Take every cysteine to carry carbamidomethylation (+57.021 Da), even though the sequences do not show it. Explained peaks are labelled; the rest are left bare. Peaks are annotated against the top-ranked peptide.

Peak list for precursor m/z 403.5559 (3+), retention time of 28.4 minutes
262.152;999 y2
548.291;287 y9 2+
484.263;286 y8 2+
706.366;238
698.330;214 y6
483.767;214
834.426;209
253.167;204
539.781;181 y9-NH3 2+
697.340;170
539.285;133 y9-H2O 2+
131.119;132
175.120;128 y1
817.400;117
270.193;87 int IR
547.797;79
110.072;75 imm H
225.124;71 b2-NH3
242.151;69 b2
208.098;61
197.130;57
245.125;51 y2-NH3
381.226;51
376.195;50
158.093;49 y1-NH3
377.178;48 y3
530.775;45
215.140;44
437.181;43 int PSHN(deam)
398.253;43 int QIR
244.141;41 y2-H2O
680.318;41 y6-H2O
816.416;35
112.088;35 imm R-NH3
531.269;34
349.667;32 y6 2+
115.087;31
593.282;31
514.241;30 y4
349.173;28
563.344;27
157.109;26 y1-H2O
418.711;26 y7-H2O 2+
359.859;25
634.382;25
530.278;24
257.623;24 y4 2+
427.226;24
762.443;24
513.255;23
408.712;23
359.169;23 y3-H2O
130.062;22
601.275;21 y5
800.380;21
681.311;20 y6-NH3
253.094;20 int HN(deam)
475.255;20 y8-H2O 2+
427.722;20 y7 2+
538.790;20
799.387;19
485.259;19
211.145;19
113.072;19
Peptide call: LQIRPSHN(deam)SR
Reliability: 99%
Calculated mass: 1207.6422 Da; Precursor mass error: +3.1 ppm; Intensity explained: 59%; Measured neutral mass: 1207.646 Da; Stretches of unproven order: none

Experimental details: Source organism: Homo sapiens. Precursors were fragmented using HCD.